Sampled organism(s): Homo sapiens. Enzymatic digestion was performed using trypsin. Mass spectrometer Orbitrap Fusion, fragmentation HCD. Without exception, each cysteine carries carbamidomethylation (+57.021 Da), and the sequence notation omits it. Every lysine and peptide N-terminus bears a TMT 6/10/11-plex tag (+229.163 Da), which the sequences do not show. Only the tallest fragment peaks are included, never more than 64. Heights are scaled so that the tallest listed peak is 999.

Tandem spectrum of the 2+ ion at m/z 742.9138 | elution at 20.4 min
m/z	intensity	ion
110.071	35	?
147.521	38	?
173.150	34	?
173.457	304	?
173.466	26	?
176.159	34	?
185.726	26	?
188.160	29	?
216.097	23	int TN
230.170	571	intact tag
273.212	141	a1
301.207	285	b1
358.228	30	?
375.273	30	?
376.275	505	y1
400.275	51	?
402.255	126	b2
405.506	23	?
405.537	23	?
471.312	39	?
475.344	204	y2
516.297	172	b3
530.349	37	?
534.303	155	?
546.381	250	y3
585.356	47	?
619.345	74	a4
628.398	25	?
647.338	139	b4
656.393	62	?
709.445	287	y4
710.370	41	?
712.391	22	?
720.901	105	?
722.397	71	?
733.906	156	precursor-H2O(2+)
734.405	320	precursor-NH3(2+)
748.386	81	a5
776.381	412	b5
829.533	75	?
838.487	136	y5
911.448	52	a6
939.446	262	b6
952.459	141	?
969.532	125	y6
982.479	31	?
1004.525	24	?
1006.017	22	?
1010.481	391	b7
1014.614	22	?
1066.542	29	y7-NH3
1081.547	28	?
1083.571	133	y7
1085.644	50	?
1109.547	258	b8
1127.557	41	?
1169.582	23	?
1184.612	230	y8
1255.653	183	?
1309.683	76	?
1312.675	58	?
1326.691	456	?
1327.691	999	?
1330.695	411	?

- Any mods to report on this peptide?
  No, nothing to report.

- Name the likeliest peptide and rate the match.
  * ATNMEYAVK - very high

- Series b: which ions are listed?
  b1, b2, b3, b4, b5, b6, b7 and b8.

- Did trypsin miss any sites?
  There are none.